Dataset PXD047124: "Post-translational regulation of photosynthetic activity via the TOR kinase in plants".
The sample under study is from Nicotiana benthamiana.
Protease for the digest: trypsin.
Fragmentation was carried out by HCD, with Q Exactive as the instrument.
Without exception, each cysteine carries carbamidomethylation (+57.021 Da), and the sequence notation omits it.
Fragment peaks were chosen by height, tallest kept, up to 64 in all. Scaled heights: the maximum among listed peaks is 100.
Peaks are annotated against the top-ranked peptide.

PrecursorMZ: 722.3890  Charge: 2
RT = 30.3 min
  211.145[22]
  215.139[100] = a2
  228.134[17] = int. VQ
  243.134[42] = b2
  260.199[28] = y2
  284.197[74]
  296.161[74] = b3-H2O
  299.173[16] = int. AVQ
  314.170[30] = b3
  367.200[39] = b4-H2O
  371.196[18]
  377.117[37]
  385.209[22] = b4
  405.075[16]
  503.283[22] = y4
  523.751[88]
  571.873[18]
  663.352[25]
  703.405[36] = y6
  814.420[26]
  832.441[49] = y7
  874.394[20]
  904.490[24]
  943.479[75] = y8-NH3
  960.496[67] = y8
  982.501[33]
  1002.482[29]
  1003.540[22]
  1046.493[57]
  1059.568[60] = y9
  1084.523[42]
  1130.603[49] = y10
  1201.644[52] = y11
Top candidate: EIAAVQESIDQLK 0.99
PTMs: none | Calculated monoisotopic mass: 1442.7617 Da | Protein: WEB family protein At5g55860 (LOC107791883, A0AC58T0M4) | Protein positions: 213-225